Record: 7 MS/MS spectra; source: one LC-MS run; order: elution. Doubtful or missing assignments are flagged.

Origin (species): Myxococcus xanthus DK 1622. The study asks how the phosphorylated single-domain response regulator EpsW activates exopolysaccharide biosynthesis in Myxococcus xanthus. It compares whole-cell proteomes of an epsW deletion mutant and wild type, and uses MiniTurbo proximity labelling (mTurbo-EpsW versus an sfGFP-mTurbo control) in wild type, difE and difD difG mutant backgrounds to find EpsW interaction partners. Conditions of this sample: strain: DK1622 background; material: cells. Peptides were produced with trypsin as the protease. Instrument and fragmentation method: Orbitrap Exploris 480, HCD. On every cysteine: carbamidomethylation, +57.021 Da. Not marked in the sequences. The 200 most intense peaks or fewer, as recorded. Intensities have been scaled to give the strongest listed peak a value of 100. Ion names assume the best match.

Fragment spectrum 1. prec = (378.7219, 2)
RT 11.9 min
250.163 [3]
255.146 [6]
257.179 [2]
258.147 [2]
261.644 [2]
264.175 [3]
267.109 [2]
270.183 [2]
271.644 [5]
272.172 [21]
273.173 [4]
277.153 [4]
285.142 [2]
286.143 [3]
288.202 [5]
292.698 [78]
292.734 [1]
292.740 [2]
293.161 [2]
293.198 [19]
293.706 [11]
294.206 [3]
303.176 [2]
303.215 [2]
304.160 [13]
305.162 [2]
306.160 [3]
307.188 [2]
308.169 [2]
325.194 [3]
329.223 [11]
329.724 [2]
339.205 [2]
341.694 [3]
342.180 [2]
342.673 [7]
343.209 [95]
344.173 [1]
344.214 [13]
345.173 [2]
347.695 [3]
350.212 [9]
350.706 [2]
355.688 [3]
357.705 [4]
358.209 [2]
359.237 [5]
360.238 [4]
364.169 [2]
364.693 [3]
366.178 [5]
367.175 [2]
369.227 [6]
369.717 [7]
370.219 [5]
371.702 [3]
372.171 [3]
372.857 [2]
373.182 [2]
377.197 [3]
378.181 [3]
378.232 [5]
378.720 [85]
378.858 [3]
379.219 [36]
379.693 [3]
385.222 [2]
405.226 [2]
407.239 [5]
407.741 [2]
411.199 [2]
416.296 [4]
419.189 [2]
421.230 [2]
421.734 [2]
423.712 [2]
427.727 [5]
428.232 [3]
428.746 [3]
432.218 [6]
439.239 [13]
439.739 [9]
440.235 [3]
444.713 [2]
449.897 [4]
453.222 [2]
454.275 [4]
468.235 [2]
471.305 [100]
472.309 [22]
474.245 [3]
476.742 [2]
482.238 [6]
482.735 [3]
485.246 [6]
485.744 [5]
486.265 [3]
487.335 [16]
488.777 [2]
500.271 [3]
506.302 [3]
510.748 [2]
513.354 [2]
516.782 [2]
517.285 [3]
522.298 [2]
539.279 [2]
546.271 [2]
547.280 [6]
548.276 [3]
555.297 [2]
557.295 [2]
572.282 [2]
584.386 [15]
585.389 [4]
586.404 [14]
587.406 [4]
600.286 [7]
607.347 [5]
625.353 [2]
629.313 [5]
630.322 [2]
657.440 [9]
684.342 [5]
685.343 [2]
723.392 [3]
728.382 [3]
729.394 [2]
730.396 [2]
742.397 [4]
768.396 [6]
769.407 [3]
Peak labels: no assignments
Peptide call: no peptide assigned

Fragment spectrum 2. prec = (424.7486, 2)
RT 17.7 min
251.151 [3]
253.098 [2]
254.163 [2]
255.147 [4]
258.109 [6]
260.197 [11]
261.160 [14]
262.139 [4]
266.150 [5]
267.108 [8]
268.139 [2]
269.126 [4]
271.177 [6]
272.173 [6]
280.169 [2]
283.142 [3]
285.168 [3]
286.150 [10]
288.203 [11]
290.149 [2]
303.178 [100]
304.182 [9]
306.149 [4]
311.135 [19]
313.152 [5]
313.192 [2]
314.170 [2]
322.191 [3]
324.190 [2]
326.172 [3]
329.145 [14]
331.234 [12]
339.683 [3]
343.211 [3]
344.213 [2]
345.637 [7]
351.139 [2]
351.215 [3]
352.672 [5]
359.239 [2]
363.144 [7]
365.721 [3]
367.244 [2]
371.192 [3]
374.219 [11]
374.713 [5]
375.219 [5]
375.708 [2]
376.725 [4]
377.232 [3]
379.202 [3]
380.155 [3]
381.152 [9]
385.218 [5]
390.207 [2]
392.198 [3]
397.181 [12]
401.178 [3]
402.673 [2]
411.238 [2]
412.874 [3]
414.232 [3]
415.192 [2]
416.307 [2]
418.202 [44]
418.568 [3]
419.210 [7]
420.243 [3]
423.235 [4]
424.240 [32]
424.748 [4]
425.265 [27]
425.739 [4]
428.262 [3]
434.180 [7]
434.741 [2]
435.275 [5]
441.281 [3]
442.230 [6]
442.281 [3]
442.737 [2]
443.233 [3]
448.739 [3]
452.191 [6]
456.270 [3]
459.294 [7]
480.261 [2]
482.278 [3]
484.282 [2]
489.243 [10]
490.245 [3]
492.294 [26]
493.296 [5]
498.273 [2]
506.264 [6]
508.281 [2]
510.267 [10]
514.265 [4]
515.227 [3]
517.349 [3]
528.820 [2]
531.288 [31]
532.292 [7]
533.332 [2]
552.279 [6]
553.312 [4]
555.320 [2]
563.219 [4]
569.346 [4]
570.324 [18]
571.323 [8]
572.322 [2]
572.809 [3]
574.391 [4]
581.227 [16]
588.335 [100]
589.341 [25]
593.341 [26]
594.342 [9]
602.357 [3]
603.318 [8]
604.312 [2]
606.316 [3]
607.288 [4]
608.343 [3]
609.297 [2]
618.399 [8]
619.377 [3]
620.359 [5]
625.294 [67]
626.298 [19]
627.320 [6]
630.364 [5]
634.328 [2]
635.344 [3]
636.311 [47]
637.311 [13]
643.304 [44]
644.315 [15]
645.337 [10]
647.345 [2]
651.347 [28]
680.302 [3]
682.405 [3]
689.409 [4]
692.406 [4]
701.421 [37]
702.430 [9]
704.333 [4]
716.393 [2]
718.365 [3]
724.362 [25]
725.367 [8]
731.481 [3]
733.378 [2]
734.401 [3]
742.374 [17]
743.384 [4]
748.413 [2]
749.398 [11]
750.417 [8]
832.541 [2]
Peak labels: no assignments
Peptide call: none found
Part of the spectrum fits: EERLDVLDQR/3 at m/z 424.89, with 303.178 -> y2 | 415.192 -> b3 | 418.202 -> y3 | 531.288 -> y4 | 643.304 -> b5 | 742.374 -> b6

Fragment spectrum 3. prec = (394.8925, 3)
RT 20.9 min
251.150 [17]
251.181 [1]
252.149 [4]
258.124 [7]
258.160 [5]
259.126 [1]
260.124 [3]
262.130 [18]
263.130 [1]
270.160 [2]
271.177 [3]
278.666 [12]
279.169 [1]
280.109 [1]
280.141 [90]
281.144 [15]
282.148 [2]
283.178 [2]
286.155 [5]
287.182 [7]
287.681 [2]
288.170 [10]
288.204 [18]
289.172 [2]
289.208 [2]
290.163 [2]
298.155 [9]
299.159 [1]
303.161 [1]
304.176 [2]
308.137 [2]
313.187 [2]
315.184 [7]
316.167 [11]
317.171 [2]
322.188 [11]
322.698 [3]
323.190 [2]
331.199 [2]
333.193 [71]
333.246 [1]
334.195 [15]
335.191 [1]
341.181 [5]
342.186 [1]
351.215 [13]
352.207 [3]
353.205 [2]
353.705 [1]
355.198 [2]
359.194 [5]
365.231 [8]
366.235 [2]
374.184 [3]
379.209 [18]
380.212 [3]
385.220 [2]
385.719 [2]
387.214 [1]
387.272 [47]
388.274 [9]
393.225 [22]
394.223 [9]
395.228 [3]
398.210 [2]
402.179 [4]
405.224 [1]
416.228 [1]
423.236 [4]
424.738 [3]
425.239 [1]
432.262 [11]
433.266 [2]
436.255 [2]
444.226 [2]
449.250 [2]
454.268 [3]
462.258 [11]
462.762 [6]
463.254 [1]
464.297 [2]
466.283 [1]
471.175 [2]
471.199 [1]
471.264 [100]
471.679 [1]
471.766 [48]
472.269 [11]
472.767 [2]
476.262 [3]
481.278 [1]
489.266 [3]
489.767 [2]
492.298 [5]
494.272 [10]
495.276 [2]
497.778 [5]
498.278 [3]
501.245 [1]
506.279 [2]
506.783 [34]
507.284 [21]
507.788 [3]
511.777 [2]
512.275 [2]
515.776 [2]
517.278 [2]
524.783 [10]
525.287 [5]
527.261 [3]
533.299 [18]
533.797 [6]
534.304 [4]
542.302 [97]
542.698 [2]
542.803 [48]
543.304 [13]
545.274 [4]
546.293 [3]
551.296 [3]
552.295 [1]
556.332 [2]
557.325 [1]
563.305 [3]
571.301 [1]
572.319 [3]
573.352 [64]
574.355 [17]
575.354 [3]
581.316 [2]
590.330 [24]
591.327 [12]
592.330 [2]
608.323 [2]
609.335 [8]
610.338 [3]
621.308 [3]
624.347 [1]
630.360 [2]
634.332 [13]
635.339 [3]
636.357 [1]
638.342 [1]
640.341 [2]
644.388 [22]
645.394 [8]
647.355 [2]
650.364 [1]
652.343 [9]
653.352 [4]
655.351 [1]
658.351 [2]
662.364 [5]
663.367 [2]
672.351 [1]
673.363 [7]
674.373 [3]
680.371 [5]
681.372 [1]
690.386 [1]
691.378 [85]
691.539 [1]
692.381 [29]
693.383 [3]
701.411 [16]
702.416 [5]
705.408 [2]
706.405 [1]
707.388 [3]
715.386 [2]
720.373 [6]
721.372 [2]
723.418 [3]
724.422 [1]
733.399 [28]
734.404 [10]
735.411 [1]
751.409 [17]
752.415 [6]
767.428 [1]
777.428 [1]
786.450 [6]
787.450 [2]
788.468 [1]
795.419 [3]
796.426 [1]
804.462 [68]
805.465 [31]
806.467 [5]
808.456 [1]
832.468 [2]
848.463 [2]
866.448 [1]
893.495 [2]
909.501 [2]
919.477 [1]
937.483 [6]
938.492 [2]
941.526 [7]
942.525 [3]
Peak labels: no assignments
Peptide call: unidentified

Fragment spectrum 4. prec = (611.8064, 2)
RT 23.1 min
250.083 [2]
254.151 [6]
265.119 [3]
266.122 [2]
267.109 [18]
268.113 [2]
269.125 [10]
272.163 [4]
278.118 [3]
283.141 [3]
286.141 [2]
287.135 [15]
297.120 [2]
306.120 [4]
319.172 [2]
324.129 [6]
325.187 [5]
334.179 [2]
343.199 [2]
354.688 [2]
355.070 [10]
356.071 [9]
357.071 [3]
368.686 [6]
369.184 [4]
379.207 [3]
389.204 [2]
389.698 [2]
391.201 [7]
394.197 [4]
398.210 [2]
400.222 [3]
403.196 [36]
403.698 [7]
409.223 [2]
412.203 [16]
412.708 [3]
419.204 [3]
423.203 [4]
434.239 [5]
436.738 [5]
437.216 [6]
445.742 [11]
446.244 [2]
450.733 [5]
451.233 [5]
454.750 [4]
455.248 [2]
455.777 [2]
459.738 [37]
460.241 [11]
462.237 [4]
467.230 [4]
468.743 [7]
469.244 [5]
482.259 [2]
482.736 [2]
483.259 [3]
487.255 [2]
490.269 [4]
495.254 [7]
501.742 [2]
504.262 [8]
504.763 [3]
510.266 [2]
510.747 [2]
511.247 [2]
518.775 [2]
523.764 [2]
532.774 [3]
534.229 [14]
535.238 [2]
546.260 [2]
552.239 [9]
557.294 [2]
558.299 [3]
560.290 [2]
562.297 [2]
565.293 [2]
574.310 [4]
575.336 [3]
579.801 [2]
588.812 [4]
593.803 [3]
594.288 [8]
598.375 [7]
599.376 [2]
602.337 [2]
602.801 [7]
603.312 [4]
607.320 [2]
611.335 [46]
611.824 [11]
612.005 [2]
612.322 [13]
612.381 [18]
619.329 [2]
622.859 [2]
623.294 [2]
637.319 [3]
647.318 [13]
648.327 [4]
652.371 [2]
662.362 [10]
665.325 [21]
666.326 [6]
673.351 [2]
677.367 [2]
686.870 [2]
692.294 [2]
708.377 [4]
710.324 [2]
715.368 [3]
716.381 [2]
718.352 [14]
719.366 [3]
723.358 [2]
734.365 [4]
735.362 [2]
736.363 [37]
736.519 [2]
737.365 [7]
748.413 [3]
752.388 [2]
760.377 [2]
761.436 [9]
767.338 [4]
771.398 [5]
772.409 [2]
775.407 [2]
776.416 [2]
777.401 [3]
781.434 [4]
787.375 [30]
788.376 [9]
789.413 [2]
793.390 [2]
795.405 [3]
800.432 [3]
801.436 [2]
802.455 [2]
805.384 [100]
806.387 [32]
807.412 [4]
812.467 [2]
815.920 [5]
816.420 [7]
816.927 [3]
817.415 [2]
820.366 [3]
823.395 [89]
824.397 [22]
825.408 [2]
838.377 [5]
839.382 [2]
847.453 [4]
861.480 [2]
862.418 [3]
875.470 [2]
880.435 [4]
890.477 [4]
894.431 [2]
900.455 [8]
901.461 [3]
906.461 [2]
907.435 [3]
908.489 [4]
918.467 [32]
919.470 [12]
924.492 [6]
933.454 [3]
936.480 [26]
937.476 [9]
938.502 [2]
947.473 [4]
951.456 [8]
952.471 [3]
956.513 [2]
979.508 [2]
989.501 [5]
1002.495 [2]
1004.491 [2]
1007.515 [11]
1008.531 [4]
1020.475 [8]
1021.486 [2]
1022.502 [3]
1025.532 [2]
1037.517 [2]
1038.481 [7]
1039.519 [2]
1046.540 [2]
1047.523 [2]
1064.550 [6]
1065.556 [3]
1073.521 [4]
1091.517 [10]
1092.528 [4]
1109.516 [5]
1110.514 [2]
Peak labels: no assignments
Peptide call: unassigned

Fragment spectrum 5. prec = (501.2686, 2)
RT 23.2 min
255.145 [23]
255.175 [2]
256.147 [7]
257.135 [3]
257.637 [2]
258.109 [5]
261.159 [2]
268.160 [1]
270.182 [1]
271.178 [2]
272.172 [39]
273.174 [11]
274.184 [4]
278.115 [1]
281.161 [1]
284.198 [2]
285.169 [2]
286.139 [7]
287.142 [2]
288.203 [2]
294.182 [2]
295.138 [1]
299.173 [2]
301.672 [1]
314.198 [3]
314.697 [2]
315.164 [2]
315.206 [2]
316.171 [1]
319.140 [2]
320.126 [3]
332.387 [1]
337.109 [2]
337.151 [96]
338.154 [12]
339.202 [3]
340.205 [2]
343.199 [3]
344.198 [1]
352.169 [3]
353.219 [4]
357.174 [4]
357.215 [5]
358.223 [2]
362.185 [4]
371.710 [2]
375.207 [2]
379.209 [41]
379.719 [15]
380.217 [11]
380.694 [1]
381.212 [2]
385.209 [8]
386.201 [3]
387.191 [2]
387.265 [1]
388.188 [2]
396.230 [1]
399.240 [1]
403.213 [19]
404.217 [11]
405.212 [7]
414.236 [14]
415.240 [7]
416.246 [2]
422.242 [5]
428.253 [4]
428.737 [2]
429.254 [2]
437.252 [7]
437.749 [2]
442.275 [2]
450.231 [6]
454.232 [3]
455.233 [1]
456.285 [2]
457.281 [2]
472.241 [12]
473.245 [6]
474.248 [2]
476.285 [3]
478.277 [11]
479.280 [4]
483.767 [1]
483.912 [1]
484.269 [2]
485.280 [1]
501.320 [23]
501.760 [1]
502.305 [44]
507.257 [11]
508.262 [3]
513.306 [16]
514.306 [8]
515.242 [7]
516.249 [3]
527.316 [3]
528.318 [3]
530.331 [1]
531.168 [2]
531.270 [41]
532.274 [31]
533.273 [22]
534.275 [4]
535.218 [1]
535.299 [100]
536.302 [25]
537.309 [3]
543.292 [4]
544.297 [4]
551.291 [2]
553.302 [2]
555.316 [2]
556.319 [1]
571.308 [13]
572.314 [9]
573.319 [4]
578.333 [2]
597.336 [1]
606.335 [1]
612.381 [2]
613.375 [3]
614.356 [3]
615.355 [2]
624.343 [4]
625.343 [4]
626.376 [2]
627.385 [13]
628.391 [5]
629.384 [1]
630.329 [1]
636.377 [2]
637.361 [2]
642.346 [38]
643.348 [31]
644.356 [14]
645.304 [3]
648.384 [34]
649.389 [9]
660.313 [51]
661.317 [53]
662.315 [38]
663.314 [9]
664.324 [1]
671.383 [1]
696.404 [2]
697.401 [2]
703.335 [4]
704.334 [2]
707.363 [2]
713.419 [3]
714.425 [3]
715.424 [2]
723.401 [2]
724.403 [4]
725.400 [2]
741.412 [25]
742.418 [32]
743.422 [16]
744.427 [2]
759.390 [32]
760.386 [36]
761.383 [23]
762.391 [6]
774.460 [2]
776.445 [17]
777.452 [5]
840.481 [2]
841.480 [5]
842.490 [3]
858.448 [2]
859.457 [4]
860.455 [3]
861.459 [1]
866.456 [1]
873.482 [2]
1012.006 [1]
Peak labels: no assignments
Peptide call: unknown
Part of the spectrum fits: DLKDVAVVEQMPR/3 at m/z 500.60, with 272.172 -> y2 | 357.215 -> b3 | 403.213 -> y3 | 472.241 -> b4 | 531.270 -> y4 | 571.308 -> b5 | 642.346 -> b6 | 660.313 -> y5 | 741.412 -> b7 | 840.481 -> b8 | 858.448 -> y7

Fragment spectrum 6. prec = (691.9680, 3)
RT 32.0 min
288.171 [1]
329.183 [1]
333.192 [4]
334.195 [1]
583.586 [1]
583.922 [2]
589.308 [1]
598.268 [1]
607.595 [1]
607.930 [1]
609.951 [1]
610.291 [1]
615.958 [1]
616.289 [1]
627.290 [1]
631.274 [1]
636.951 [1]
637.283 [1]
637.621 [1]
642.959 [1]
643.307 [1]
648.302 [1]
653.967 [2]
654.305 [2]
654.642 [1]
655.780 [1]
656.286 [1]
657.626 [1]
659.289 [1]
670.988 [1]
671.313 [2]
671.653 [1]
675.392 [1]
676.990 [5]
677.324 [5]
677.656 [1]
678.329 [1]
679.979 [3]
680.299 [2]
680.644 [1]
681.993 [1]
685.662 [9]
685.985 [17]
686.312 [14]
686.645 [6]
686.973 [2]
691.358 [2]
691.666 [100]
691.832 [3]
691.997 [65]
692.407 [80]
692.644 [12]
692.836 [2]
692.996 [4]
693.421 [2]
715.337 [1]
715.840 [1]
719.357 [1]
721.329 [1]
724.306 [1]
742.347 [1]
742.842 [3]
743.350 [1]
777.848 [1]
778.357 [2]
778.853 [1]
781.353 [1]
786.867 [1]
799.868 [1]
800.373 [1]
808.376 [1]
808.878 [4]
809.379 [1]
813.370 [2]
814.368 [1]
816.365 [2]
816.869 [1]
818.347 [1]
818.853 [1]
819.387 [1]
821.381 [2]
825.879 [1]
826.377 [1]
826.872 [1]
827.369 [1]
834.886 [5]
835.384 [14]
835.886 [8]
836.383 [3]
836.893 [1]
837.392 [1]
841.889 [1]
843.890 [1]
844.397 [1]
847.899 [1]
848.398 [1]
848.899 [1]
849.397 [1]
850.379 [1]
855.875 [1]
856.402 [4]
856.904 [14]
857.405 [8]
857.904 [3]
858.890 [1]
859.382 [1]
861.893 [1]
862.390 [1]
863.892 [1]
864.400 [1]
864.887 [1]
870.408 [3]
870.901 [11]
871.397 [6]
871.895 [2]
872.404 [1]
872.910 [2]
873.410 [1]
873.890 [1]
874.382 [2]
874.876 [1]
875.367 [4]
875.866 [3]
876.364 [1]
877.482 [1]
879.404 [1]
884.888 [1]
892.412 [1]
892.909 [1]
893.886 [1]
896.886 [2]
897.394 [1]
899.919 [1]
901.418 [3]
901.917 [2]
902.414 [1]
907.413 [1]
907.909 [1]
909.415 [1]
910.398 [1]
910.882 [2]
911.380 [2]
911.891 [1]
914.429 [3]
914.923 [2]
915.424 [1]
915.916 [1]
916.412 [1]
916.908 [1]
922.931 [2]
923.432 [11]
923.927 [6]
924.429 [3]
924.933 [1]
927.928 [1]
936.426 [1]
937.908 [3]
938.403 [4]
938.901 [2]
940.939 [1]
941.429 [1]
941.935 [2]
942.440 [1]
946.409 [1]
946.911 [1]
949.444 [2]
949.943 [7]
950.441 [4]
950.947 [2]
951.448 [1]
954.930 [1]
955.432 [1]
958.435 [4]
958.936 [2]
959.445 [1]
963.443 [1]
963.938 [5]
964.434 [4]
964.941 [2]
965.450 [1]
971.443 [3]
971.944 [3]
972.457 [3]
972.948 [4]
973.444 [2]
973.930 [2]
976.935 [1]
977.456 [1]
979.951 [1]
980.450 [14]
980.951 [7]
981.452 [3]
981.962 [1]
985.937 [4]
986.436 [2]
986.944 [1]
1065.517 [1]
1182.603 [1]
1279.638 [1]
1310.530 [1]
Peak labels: no assignments
Peptide call: unknown

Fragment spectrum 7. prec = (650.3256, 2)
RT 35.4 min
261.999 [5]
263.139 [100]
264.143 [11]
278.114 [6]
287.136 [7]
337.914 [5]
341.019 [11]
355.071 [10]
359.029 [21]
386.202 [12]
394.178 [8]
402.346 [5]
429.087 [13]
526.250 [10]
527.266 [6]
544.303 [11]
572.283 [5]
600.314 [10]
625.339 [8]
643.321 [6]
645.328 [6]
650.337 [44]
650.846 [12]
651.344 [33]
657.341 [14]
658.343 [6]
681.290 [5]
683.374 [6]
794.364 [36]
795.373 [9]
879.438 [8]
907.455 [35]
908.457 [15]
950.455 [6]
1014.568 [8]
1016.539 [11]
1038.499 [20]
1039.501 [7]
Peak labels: no assignments
Peptide call: unassigned